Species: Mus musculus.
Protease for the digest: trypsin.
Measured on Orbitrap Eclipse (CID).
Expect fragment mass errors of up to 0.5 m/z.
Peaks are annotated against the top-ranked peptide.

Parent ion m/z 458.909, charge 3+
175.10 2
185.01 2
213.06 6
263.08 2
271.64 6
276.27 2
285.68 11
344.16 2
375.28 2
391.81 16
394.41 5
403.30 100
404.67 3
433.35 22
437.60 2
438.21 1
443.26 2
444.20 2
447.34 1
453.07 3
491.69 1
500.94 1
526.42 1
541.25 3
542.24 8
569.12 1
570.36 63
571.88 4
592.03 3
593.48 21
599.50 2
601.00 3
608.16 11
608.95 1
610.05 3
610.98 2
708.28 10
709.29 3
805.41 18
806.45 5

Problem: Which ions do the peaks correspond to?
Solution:
- y3+ +VTR, 375.28
- y5+ +MS, 593.48
- y6+ +D, 708.28
- y7+ +P, 805.41
- y7++, 403.30
- b1+ +(tmtpro)-Q, 433.35
- b2+ +H, 570.36
- b2++, 285.68
- b4++ +PD, 391.81
- b8++, 601.00
- y7-H2O++, 394.41
- prec-H2O+++, 453.07
- y6+ isotope, 709.29
- y7+ isotope, 806.45

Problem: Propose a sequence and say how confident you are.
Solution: (tmtpro)-QHPDMSVTR, 0.99

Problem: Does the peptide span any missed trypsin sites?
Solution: No site was missed.

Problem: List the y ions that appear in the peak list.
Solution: y3, y5, y6 and y7.